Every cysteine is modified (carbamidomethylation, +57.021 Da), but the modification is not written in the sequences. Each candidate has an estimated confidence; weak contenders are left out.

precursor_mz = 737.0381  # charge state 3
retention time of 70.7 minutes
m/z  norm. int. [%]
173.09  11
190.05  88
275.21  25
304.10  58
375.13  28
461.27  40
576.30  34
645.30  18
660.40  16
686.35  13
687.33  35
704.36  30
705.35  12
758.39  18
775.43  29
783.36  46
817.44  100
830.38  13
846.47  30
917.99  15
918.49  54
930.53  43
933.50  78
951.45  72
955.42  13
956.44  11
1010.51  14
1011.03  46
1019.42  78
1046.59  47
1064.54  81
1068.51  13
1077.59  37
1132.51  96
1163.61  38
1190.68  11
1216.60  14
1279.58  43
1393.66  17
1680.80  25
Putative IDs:
#1 (ac)-M(ox)NAPDRFELFLLQDGEKK 0.99
Modified residues: acetylation on the N-terminus and oxidation on M1 | Precursor mass error: +1.8 ppm | Cleavages seen: 11 of 17 | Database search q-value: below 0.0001 | Species: Sordaria macrospora | Neutral mass: 2208.092 Da | Order not shown by the fragments: P4-E8, G15-E16
Assigned peaks: 275.21 [y2]; 461.27 [y4]; 576.30 [y5]; 704.36 [y6]; 817.44 [y7]; 930.53 [y8]; 1077.59 [y9]; 1190.68 [y10]; 917.99 [y15^2+]; 190.05 [b1]; 304.10 [b2]; 375.13 [b3]; 1019.42 [b8]; 1132.51 [b9]; 1279.58 [b10]; 686.35 [y6-H2O]; 687.33 [y6-NH3]; 955.42 [b8-CH4SO]; 1068.51 [b9-CH4SO]; 645.30 [int PDRFE]; 758.39 [int PDRFEL]
Likely also present: DVERPADPALVISADTVIATR, 3+, precursor 737.07. Ions: 660.40 [y6]; 775.43 [y7]; 783.36 [b7]; 846.47 [y8]; 933.50 [y9]; 951.45 [b9]; 1046.59 [y10]; 1064.54 [b10]; 1163.61 [b11]

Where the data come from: The biological source of the sample is Sordaria macrospora. The enzyme used for digestion was trypsin.